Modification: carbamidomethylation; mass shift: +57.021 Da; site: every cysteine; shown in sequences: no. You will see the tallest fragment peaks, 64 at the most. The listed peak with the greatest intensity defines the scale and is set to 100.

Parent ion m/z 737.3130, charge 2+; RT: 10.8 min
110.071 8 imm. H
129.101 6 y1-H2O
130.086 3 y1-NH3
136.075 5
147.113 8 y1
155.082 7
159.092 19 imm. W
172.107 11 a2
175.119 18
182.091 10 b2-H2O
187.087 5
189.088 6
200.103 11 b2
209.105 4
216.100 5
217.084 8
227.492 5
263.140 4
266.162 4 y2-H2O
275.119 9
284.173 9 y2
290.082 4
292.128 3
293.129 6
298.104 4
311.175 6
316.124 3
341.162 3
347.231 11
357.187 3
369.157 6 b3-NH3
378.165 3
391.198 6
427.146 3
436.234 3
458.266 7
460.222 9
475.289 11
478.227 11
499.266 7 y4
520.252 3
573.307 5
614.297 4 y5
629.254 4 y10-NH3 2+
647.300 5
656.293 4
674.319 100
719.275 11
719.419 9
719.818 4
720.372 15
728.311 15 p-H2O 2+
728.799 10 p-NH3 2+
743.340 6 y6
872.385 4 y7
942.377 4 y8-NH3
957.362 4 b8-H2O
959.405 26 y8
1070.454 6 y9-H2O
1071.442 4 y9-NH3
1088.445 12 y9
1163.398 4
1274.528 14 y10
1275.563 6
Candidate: QAWESEEDSQHK
Estimated confidence: very strong
PTMs: none
Formula: C61H88N18O25
Monoisotopic mass: 1472.6168 Da
Share of listed intensity explained: 38%
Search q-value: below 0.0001
Residues the ladder does not order: Q1-A2, S9-Q10

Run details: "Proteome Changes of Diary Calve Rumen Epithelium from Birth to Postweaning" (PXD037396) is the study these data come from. The sample is from Bos taurus. Recorded for this sample: strain: Holstein; material: rumen epithelium. Cleaved with trypsin. Recorded with HCD fragmentation (instrument: Q Exactive HF).